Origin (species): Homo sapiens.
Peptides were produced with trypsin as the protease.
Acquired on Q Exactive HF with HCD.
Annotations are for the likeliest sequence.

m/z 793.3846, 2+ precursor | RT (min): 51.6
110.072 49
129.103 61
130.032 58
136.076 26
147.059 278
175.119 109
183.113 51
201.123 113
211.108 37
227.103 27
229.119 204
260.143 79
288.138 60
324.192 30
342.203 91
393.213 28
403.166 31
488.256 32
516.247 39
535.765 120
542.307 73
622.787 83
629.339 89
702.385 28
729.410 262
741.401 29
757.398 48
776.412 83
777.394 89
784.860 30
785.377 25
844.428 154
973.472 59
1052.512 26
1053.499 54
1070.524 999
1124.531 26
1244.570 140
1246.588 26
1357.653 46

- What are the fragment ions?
  175.119 [y1], 201.123 [a2], 211.108 [b2-H2O], 227.103 [internal PE], 229.119 [b2], 260.143 [internal LC[+71.0371]-CO], 288.138 [internal LC[+71.0371]], 324.192 [b3-H2O], 342.203 [b3], 488.256 [a4], 516.247 [b4], 535.765 [y10++], 542.307 [y5], 622.787 [y11++], 629.339 [y6], 757.398 [y7], 844.428 [y8], 973.472 [y9], 1052.512 [y10-H2O], 1053.499 [y10-NH3], 1070.524 [y10], 1244.570 [y11], 1357.653 [y12]

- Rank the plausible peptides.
  EVLC[+71.0371]PESQSPNGVR
P(correct): 0.90

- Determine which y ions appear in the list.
  y1, y5, y6, y7, y8, y9, y10, y11 and y12.

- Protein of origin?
  Ribosomal RNA processing protein 1 homolog B (RRP1B, Q14684), residues 152 to 165.